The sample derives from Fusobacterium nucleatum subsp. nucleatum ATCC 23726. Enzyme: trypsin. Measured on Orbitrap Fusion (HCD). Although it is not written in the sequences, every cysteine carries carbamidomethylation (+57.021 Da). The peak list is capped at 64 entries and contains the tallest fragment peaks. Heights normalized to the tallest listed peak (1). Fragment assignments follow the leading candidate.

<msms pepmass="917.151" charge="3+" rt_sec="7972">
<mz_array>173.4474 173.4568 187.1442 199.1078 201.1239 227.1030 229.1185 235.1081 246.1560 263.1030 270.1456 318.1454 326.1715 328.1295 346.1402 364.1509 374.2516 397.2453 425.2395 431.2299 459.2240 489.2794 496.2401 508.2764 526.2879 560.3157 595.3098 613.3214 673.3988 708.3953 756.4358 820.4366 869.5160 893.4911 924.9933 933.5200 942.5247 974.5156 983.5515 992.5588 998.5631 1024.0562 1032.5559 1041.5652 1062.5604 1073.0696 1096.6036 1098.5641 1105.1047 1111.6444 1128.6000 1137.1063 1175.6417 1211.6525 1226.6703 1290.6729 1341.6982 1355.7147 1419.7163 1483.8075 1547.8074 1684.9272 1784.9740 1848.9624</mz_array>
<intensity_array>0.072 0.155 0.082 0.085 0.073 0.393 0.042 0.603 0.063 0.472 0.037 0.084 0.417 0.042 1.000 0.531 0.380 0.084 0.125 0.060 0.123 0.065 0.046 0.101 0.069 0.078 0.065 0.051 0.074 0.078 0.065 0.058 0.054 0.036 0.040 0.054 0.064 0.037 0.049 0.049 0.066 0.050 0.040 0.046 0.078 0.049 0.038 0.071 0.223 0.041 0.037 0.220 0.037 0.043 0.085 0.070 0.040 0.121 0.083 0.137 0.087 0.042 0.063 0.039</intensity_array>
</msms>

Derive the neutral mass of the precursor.
Evaluating 3 × (m/z − 1.00728) gives 2748.431 Da.

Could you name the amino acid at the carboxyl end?
That is lysine (K).

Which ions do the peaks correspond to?
* 374.2516 = y3
* 489.2794 = y4
* 560.3157 = y5
* 673.3988 = y6
* 820.4366 = y7
* 933.5200 = y8
* 1062.5604 = y9
* 1175.6417 = y10
* 1290.6729 = y11
* 1419.7163 = y12
* 1547.8074 = y13
* 1848.9624 = y16
* 924.9933 = y16^2+
* 1024.0562 = y18^2+
* 1137.1063 = y20^2+
* 263.1030 = b2
* 364.1509 = b3
* 756.4358 = y7-64
* 869.5160 = y8-64
* 998.5631 = y9-64
* 1111.6444 = y10-64
* 1226.6703 = y11-64
* 1355.7147 = y12-64
* 1483.8075 = y13-64
* 1784.9740 = y16-64
* 1105.1047 = y20-64^2+
* 1128.6000 = y20-17^2+
* 346.1402 = b3-18
* 459.2240 = b4-18
* 235.1081 = a2
* 199.1078 = int PE-28
* 201.1239 = int VT
* 227.1030 = int PE
* 229.1185 = int EV
* 326.1715 = int PEV
* 425.2395 = int PEVV
* 526.2879 = int PEVVT
* 613.3214 = int PEVVTS

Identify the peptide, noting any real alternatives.
1) DFTIPEVVTSIKEDIELM[Oxidation]LADARK	near certain, 99%

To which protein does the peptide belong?
Ferritin-like protein (HMPREF0397_0956, D5RCM1), residues 85 to 108.